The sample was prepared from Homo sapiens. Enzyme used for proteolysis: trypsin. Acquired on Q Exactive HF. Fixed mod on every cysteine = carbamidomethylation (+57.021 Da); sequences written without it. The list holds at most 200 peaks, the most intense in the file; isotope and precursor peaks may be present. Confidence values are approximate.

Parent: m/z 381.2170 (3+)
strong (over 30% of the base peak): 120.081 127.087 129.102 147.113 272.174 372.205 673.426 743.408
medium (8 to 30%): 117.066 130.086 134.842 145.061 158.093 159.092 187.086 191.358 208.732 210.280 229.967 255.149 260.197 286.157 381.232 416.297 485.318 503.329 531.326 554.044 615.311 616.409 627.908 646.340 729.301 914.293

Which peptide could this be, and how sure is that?
VWIPDDLRK (almost certain, 99%)

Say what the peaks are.
129.102 y1-H2O, 130.086 y1-NH3, 147.113 y1, 159.092 imm W, 286.157 b2, 372.205 y6^2, 416.297 y3, 531.326 y4, 646.340 y5, 743.408 y6

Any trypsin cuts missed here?
The number of missed sites is 1: after R8.

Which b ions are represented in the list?
b2.

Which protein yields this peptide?
Peroxisomal ATPase PEX1 (PEX1, O43933), residues 412 to 420.